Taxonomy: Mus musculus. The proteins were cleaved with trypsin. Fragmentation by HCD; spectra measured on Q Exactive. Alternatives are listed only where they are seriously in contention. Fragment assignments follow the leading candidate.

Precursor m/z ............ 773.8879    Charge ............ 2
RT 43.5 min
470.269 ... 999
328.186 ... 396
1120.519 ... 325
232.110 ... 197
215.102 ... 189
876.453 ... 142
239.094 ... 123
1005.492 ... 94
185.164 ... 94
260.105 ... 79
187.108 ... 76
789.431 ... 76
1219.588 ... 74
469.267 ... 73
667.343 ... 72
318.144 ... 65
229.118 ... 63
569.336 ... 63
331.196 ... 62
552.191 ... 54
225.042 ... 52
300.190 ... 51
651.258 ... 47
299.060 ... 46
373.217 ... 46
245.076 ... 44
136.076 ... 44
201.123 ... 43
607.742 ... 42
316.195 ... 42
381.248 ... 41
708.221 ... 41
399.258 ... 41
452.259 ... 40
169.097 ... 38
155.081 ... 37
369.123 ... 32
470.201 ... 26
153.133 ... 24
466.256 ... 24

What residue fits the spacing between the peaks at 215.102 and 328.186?
The observed gap, 113.084, agrees with the residue mass of leucine or isoleucine (L/I), 113.084.

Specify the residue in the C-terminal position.
Lysine, written K.

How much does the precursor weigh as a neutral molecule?
From (m/z − 1.00728) × 2 we get 1545.761 Da.

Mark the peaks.
153.133 y1 +K[Label:13C(6)] | 316.195 y2 +Y | 373.217 y3 +G | 470.269 y4 +P | 569.336 y5 +V | 876.453 y8 +SGY | 1005.492 y9 +E | 1120.519 y10 +D | 1219.588 y11 +V | 215.102 b2 +VD | 328.186 b3 +L | 452.259 y4-H2O | 187.108 a2 | 300.190 a3 | 155.081 internal-PG | 201.123 internal-DL-CO | 229.118 internal-DL | 245.076 internal-DE | 318.144 internal-PGY | 136.076 Imm-Y

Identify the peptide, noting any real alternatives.
VDLVDESGYVPGYK[Label:13C(6)]
ID confidence: 99%

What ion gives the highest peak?
The peak at m/z 470.269 is assigned to y4, which represents the last 4 residues (PGYK), charge 1+.

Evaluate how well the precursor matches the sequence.
Error in ppm: -3.0 (calculated m/z 773.8902).

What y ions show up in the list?
y1, y2, y3, y4, y5, y8, y9, y10 and y11.

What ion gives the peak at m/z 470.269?
m/z 470.269 is labelled y4, which refers to the last 4 residues (PGYK), charge 1+.